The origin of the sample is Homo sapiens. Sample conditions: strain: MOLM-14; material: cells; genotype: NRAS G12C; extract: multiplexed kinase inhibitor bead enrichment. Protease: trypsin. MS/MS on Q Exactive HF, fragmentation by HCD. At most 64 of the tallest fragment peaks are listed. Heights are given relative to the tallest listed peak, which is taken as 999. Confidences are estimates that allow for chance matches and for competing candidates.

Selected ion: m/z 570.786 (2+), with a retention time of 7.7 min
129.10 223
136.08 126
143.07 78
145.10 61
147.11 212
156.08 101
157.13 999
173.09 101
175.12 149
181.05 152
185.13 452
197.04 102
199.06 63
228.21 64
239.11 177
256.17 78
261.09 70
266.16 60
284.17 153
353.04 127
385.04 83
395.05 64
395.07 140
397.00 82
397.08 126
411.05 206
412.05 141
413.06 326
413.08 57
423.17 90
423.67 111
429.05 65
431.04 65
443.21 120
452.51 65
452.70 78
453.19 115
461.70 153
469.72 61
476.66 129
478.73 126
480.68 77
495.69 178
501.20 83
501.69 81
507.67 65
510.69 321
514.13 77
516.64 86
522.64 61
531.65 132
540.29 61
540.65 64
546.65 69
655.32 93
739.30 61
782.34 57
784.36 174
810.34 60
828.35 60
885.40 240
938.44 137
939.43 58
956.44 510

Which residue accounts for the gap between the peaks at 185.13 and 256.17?
gap=71.04; residue=alanine (A); residue mass=71.04

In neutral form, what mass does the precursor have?
1139.557 Da, which is the difference m/z − 1.00728 multiplied by 2.

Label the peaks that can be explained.
  147.11 y1 +K
  284.17 y2 +H
  540.29 y4 +QQ
  655.32 y5 +D
  784.36 y6 +E
  885.40 y7 +T
  443.21 y7²⁺
  956.44 y8 +A
  478.73 y8²⁺
  185.13 b2 +AI
  256.17 b3 +A
  129.10 y1-H2O
  266.16 y2-H2O
  938.44 y8-H2O
  469.72 y8-H2O²⁺
  157.13 a2

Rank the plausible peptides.
* AIATEDQQHK (confidence 0.99)

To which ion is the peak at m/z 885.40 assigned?
The peak at m/z 885.40 comes from y7, that is, the last 7 residues (TEDQQHK), charge 1+.

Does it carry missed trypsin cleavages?
It has none.

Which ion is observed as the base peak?
What appears at m/z 157.13 is a2, namely the first 2 residues (AI), charge 1+, minus CO.

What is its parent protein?
Serine/threonine-protein kinase mTOR (MTOR, P42345), residues 1731 to 1740.